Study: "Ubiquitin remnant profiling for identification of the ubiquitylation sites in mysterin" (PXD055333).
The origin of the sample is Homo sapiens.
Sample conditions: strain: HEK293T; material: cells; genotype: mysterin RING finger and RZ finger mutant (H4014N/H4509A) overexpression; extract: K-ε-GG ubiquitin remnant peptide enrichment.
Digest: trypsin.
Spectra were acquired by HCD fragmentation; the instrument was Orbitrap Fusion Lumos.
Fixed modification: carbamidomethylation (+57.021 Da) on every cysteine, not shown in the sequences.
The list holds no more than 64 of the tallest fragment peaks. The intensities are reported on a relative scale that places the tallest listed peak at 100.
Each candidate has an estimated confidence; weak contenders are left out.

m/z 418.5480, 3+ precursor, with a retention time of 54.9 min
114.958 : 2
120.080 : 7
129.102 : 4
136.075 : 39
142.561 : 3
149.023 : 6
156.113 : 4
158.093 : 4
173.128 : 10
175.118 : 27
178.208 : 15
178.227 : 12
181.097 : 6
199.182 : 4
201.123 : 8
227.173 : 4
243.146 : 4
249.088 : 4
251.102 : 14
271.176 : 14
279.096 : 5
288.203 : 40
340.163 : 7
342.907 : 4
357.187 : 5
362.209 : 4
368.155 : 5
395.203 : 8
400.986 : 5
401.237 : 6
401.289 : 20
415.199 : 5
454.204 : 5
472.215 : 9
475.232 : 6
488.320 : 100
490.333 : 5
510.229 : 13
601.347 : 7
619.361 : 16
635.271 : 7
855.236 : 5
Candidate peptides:
1. NK(gg)DYMSIIR | 99%
Mods: a diglycine remnant of ubiquitin on K2; Matched intensity: 72%; Backbone bonds with an ion: 7 of 8; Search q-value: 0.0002; Order taken from the database: N1-K2
Annotated peaks:
488.320,y4
288.203,y2
136.075,immonium Y
175.118,y1
401.289,y3
619.361,y5
271.176,y2-NH3
251.102,internal-DY-CO
173.128,internal-SI-CO
472.215,b3
201.123,internal-SI
601.347,y5-H2O
635.271,b4
340.163,b2-NH3
454.204,b3-H2O
357.187,b2
279.096,internal-DY
158.093,y1-NH3
227.173,internal-II
199.182,internal-II-CO